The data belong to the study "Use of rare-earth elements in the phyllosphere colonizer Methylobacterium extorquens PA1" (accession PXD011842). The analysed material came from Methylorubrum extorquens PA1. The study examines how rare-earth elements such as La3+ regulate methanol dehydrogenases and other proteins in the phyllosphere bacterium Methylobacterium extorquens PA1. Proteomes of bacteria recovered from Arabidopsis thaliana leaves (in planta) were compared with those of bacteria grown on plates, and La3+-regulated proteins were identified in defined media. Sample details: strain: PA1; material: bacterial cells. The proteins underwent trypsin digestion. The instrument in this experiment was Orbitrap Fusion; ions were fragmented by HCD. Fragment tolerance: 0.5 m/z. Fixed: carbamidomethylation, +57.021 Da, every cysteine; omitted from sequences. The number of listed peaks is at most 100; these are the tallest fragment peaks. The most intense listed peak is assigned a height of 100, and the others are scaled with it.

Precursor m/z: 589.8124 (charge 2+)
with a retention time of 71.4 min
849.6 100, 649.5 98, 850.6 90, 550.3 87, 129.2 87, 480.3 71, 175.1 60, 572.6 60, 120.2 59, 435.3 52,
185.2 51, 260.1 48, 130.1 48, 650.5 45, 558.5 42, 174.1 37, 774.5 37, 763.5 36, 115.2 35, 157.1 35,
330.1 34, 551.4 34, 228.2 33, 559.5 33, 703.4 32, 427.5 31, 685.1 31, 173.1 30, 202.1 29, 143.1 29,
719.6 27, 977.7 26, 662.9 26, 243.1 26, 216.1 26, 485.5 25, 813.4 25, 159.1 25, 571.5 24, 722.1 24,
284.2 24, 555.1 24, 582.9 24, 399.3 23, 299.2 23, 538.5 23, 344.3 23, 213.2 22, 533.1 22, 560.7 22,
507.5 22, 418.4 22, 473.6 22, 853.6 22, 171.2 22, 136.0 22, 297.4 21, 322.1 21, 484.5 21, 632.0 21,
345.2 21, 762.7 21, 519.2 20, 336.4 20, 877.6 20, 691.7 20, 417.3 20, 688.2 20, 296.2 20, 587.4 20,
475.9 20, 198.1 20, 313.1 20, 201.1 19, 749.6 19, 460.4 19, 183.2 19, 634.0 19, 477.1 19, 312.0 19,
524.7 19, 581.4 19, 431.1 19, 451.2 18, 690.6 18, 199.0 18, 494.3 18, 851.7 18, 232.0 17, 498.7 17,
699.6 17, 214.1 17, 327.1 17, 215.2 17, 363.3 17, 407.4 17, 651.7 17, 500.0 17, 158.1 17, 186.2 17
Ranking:
1) NSQSLVDLFR	confident, 99%
Monoisotopic mass: 1177.6091 Da; Precursor mass error: +0.9 ppm; Share of listed intensity explained: 25%; Backbone bonds with an ion: 7 of 9; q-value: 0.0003; Order taken from the database: N1-S2, S4-L5
Peak labels:
ion	m/z
y1	175.1
y2	322.1
y3	435.3
y4	550.3
y5	649.5
y7	849.6
b2	202.1
b3	330.1
y1-H2O	157.1
b3-NH3	313.1
a2	174.1
b4 or y3-H2O	417.3
imm F	120.2
y4 iso1	551.4
y5 iso1	650.5